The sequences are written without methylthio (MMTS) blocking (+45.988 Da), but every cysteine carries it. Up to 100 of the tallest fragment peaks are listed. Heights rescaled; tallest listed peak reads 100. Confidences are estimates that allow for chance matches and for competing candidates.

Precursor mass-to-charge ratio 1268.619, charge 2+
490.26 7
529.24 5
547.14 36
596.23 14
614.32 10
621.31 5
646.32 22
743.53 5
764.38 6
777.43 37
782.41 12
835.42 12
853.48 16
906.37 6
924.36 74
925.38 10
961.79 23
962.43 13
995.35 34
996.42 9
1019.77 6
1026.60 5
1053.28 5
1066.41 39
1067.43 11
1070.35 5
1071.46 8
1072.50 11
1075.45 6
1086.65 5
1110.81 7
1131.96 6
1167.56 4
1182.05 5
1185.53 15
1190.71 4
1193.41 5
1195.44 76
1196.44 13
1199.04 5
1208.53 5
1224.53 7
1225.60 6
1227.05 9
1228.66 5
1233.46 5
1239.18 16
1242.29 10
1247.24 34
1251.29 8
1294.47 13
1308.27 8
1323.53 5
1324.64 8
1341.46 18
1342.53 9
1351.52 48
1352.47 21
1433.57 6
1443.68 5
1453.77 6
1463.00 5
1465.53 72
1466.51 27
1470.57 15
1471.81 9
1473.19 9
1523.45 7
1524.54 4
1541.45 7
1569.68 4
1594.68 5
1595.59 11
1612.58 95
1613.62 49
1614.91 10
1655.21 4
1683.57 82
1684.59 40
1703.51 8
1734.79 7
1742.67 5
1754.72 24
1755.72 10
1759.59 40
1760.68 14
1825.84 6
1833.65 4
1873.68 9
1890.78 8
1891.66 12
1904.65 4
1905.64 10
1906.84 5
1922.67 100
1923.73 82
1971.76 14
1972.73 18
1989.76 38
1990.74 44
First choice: GVVATADPAAAFNGVEAAFMVGSMPR (99%)
Calculated mass: 2535.2250 Da; Protein match: Malate dehydrogenase (BEMITA_LOCUS5247, A0A7S5HG12); Location: 67-92; Taxon: Bemisia tabaci; Neutral mass: 2535.223 Da; Residues whose order the peaks leave open: G1-V2, V3-D7, A18-F19, S23-R26
Peak annotations: 490.26 [y4], 547.14 [y5], 646.32 [y6], 777.43 [y7], 995.35 [y9], 1066.41 [y10], 1195.44 [y11], 1294.47 [y12], 1351.52 [y13], 1465.53 [y14], 1612.58 [y15], 1683.57 [y16], 1754.72 [y17], 1825.84 [y18], 1922.67 [y19], 961.79 [y19^2], 1190.71 [y24^2], 614.32 [b7], 782.41 [b9], 853.48 [b10], 1071.46 [b12], 1185.53 [b13], 1242.29 [b14], 1341.46 [b15], 1470.57 [b16], 1541.45 [b17], 1759.59 [b19], 1890.78 [b20], 1989.76 [b21], 529.24 [y5-H2O], 1904.65 [y19-H2O], 596.23 [b7-H2O], 764.38 [b9-H2O], 835.42 [b10-H2O], 1053.28 [b12-H2O], 1167.56 [b13-H2O], 1224.53 [b14-H2O], 1323.53 [b15-H2O], 1324.64 [b15-NH3], 1453.77 [b16-NH3], 1742.67 [b19-NH3], 1873.68 [b20-NH3], 1971.76 [b21-H2O], 924.36 [y8 or b11], 1595.59 [b18-NH3 or y15-NH3], 996.42 [y9 isotope], 1067.43 [y10 isotope], 1196.44 [y11 isotope], 1342.53 [b15 isotope], 1352.47 [y13 isotope], 1466.51 [y14 isotope], 1613.62 [y15 isotope], 1684.59 [y16 isotope], 1755.72 [y17 isotope], 1760.68 [b19 isotope], 1923.73 [y19 isotope], 1972.73 [b21-H2O isotope], 1990.74 [b21 isotope]

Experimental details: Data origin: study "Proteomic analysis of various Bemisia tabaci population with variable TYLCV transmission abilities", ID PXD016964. Organism(s): Bemisia tabaci. Experimental condition: material: whole adult insects; medium: cotton seedlings. Cleaved with trypsin. Data were collected on LTQ Orbitrap Velos. Fragment masses are of low resolution, good to about 0.5 m/z.